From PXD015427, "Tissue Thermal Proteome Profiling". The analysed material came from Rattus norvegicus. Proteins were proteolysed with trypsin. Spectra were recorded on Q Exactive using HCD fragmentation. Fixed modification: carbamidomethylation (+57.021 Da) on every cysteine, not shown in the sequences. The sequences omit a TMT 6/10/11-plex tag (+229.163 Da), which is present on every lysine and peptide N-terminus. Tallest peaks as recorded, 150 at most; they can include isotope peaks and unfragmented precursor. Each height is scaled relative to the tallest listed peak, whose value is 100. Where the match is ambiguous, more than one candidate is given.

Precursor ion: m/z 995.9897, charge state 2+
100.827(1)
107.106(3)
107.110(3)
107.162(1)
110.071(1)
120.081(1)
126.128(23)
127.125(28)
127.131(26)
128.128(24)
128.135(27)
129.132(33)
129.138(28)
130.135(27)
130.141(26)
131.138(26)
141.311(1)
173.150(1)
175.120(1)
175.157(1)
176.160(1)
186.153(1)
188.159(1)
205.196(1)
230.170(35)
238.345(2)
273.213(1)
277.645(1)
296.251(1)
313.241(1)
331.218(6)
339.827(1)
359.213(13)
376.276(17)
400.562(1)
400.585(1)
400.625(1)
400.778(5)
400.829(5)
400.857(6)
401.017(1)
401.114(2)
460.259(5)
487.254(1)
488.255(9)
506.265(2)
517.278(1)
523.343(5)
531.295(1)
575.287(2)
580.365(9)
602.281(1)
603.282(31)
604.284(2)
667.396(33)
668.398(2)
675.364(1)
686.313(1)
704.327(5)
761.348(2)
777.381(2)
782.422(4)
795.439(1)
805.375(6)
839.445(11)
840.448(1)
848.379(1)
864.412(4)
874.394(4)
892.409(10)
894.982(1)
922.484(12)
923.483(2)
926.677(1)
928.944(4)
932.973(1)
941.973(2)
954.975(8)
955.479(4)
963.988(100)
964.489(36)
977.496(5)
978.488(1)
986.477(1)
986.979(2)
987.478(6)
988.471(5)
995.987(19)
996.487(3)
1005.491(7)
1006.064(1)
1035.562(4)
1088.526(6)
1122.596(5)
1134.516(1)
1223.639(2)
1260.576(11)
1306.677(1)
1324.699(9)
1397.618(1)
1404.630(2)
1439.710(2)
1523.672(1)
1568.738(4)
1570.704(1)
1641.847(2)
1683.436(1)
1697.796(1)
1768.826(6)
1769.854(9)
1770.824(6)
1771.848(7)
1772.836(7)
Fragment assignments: 376.276: y1 +K | 523.343: y2 +F | 580.365: y3 +G | 667.396: y4 +S | 782.422: y5 +D | 839.445: y6 +G | 986.477: y7 +M[+15.9949] | 359.213: b1 +E | 488.255: b2 +E | 603.282: b3 +D | 704.327: b4 +T | 805.375: b5 +T | 892.409: b6 +S | 1005.491: b7 +L | 922.484: y7-CH4SO | 1035.562: y8-CH4SO | 1122.596: y9-CH4SO | 1223.639: y10-CH4SO | 1324.699: y11-CH4SO | 1439.710: y12-CH4SO | 686.313: b4-H2O | 874.394: b6-H2O | 1088.526: b8-CH4SO | 1134.516: b8-H2O | 1260.576: b10-CH4SO | 1404.630: b12-CH4SO | 331.218: a1 | 460.259: a2 | 575.287: a3 | 777.381: a5 | 864.412: a6 | 977.496: a7 | 963.988: p-CH4SO²⁺ | 986.979: p-H2O²⁺ | 987.478: p-NH3²⁺ | 995.987: p²⁺ | 120.081: immonium F | 230.170: cleaved tag | 126.128: reporter | 127.125: reporter | 127.131: reporter | 128.128: reporter | 128.135: reporter | 129.132: reporter | 129.138: reporter | 130.135: reporter | 130.141: reporter | 131.138: reporter | 604.284: b3 isotope | 668.398: y4 isotope | 840.448: y6 isotope | 923.483: y7-CH4SO isotope | 964.489: p-CH4SO²⁺ isotope | 996.487: p²⁺ isotope
Peptide call: EEDTTSLM[+15.9949]GDSGFK - 0.99
PTMs: oxidation on M8
Elemental formula: C78[13C]8H137N17[15N]2O32S
Monoisotopic mass: 1989.9607 Da
Mass error: +2.1 ppm
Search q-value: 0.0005
Species: Rattus norvegicus
Observed mass: 1989.965 Da